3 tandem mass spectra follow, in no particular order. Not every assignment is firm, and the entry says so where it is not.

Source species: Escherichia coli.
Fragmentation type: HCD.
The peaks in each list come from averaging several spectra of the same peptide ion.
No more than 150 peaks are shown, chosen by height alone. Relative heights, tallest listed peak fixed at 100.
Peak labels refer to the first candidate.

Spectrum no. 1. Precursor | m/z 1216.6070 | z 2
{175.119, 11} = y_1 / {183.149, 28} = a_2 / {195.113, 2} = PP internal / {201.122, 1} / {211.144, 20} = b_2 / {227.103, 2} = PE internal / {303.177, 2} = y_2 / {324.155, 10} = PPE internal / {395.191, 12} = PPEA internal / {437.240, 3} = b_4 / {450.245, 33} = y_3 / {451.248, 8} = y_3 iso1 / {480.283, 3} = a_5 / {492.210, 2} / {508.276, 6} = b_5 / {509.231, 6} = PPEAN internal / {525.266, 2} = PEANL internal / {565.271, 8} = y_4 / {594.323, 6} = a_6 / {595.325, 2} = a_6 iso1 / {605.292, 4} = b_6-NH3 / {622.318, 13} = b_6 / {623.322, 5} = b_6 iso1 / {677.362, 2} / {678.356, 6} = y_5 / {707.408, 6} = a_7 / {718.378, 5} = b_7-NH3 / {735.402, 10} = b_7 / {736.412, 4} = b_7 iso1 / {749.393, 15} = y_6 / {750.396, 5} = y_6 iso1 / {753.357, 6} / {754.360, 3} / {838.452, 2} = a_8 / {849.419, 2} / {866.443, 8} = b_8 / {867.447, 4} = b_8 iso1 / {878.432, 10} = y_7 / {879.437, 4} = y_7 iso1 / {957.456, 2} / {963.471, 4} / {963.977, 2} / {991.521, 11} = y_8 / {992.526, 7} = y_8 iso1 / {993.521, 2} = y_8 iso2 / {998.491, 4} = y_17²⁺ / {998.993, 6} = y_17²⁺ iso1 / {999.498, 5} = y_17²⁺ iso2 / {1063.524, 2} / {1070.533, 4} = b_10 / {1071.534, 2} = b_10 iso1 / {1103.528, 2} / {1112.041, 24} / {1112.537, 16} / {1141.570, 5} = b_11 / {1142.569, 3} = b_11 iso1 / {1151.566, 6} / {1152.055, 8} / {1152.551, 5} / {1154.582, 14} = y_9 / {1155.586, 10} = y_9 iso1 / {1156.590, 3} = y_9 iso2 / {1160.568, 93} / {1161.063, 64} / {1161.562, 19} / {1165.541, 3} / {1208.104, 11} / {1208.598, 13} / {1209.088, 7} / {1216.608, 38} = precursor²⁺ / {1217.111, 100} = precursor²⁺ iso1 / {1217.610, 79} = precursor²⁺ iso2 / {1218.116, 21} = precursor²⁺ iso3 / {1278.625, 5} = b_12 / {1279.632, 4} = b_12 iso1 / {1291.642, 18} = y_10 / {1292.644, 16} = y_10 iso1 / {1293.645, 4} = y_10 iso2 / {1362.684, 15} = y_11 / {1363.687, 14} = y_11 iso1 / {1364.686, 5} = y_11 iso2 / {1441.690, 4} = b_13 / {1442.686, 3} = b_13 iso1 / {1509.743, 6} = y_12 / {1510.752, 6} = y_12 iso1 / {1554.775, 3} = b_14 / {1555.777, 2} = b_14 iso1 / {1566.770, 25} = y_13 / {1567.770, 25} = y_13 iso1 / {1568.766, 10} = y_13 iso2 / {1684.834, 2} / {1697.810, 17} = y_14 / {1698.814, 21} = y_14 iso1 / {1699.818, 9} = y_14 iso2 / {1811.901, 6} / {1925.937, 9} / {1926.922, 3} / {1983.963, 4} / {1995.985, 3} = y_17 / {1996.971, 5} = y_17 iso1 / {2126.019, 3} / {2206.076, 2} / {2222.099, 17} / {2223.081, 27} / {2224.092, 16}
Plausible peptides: {"LPPEANLMGFAHYLEALDFQR": "99%"}
Mods: none; Protein: Hydrogenase-1 large chain (hyaB, P0ACD8)

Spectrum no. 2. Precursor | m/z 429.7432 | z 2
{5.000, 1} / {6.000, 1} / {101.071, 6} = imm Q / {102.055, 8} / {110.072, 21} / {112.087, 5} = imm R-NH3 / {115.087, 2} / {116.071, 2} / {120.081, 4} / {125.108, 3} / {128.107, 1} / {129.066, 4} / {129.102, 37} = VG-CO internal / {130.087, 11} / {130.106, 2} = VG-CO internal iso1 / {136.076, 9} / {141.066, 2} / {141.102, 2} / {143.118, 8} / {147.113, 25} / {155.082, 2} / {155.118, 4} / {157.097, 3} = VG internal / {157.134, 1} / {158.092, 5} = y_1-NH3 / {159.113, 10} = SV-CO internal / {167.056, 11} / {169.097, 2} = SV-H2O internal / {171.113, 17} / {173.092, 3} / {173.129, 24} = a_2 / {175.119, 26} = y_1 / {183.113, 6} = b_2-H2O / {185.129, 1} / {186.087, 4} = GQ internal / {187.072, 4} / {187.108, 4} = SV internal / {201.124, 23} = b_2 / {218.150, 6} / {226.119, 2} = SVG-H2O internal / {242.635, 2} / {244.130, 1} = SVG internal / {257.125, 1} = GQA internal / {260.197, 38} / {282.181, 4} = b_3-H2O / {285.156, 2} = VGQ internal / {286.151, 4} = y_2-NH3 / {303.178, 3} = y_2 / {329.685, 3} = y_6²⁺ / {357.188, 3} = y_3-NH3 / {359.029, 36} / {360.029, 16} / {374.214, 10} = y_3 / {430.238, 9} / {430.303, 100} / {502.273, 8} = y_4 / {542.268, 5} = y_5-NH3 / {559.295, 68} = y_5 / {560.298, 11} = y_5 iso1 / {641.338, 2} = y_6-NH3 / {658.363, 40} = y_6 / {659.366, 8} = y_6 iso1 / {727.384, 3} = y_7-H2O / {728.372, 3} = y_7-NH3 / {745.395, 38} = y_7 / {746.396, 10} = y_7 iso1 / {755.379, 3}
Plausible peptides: {"LSVGQAQR": "99%"}
Mods: none; Protein: Glutathione/L-cysteine transport system ATP-binding/permease protein CydD (cydD, P29018)

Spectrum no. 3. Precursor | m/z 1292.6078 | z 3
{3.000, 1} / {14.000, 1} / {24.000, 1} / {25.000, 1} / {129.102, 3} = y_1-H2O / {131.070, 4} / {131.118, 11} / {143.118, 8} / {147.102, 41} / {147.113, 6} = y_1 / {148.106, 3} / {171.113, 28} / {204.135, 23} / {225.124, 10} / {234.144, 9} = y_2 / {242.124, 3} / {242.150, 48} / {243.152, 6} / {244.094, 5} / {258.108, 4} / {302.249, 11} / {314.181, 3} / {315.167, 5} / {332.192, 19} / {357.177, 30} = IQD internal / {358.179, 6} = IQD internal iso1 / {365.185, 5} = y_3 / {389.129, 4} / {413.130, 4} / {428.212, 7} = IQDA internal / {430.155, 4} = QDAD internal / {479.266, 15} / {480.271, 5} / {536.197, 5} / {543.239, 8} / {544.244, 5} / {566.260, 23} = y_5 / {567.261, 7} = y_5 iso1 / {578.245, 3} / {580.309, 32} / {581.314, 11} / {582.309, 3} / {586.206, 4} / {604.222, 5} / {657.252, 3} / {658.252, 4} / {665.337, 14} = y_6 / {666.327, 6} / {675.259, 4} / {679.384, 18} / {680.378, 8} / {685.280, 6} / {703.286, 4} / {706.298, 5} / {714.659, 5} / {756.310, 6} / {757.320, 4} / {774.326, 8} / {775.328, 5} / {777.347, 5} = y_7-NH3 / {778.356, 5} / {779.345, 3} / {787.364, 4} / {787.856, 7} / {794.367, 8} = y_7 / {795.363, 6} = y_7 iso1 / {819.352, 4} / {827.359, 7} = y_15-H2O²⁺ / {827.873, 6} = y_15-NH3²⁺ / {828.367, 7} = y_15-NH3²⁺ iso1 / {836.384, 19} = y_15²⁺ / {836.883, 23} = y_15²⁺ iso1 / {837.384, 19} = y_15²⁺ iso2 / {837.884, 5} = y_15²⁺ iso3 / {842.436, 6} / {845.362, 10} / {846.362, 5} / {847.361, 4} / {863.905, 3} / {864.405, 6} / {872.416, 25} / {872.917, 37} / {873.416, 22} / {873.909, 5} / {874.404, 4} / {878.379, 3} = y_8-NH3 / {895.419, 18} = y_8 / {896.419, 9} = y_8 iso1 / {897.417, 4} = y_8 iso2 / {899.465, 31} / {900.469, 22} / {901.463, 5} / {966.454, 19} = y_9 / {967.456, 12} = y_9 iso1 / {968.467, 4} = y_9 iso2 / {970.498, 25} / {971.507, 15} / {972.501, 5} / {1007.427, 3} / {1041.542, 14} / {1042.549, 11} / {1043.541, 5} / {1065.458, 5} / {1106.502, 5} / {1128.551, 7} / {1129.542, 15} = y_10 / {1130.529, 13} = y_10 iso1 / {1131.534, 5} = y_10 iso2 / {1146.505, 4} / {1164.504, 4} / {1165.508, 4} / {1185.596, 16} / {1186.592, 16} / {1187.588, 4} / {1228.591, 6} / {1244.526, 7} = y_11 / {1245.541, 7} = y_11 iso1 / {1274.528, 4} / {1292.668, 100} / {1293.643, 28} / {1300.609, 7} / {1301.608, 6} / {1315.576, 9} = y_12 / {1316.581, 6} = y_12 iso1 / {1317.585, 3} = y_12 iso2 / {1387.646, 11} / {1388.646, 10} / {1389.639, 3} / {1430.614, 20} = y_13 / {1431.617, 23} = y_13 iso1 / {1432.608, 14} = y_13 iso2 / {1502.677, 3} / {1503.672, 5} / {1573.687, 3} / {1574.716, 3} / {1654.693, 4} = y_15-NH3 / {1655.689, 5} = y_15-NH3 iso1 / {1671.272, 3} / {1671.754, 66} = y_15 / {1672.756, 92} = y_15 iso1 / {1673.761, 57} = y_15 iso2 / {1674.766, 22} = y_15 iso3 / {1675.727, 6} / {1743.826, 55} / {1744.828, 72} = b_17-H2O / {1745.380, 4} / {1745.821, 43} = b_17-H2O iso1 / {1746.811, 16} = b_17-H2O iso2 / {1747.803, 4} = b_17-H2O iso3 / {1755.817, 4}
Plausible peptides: {"LSSAVTN[Deamidated]LNNTTTN[Deamidated]LSEAQSRIQDADYATEVSNMSK": "20%", "LSSAVTN[Deamidated]LN[Deamidated]NTTTNLSEAQSRIQDADYATEVSNMSK": "15%", "LSSAVTN[Deamidated]LNN[Deamidated]TTTNLSEAQSRIQDADYATEVSNMSK": "15%", "LSSAVTNLN[Deamidated]NTTTN[Deamidated]LSEAQSRIQDADYATEVSNMSK": "15%"}
The doubt is over which residue is modified.